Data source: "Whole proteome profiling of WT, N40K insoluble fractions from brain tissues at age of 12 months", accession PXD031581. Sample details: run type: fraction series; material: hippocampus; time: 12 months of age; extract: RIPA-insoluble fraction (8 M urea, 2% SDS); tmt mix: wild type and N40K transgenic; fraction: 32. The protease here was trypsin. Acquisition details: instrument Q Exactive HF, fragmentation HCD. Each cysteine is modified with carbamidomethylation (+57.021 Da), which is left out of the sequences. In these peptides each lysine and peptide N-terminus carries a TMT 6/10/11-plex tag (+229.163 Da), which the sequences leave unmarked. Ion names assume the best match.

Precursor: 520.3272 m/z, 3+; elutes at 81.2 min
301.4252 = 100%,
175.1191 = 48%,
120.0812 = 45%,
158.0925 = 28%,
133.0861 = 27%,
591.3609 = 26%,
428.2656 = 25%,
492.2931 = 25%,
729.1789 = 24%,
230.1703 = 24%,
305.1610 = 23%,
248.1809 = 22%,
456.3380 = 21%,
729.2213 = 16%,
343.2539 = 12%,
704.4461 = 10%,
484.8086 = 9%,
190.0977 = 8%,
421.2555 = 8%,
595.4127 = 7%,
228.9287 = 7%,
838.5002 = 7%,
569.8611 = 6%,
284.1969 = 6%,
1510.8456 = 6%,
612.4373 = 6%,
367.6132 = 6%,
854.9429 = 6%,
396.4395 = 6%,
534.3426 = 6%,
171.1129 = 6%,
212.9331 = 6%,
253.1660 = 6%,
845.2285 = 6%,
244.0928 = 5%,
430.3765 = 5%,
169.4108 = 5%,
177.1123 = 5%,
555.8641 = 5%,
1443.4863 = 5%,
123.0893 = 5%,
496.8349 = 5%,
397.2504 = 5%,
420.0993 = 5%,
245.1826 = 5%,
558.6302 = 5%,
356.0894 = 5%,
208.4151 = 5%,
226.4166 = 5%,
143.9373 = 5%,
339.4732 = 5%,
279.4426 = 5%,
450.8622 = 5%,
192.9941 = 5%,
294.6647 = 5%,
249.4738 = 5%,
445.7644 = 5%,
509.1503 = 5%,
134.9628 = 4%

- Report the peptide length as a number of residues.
  11 amino acid residues.

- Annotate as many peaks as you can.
  175.12 y1, 421.26 y3, 492.29 y4, 591.36 y5, 704.45 y6, 343.25 b1, 456.34 b2, 612.44 b3, 428.27 b5++, 484.81 b6++, 534.34 b7++, 569.86 b8++, 158.09 y1-NH3, 305.16 y2-NH3, 595.41 b3-NH3, 838.50 b5-NH3, 171.11 int VA, 244.09 int QD, 284.20 int IVA, 120.08 immonium F, 230.17 whole tag

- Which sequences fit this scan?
  LLRQDIVAVFR (99%)